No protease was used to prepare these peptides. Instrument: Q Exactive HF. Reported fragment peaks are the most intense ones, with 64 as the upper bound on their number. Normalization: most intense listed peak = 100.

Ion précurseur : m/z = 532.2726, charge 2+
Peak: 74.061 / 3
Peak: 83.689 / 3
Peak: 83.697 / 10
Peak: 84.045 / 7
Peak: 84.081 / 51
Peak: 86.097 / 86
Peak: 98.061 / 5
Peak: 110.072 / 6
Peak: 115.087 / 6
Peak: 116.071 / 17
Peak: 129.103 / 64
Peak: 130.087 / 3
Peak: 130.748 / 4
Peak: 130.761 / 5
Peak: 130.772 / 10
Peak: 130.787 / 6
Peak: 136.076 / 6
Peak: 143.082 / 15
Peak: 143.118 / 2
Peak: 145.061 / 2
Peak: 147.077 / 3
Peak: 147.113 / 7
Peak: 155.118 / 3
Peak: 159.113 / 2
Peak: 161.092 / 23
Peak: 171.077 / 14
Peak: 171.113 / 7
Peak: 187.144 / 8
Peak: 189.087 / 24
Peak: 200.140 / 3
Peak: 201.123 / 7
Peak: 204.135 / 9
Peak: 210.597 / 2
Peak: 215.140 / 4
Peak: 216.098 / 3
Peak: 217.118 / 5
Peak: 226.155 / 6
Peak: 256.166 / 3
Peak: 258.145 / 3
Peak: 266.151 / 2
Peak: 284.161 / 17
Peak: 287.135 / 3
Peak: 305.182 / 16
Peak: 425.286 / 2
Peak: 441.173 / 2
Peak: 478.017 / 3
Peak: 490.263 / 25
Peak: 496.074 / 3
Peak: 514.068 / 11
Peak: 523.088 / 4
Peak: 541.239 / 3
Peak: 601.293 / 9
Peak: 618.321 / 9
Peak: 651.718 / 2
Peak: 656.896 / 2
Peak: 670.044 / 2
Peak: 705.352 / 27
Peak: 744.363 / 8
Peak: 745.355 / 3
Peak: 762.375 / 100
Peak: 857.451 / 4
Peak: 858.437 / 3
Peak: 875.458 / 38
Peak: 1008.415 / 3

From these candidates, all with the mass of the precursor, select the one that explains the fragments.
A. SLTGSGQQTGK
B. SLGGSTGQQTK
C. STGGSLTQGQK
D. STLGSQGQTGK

D, STLGSQGQTGK.

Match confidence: near certain
Annotation: y8 at 762.375, imm. L/I at 86.097, y1-H2O at 129.103, imm. K-NH3 at 84.081, y9 at 875.458, y7 at 705.352, y5 at 490.263, b2 at 189.087, a2 at 161.092, b3-H2O at 284.161, y3 at 305.182, b2-H2O at 171.077, y6-NH3 at 601.293, y2 at 204.135, y6 at 618.321, internal TL-CO at 187.144, y8-H2O at 744.363, y1 at 147.113, internal LG at 171.113, imm. Q-NH3 at 84.045, y9-H2O at 857.451, internal TL at 215.140, imm. T at 74.061, y8-NH3 at 745.355, y9-NH3 at 858.437, y1-NH3 at 130.087, internal GQT at 287.135, internal LGS at 258.145, internal SQ at 216.098, internal LG-CO at 143.118, internal GS at 145.061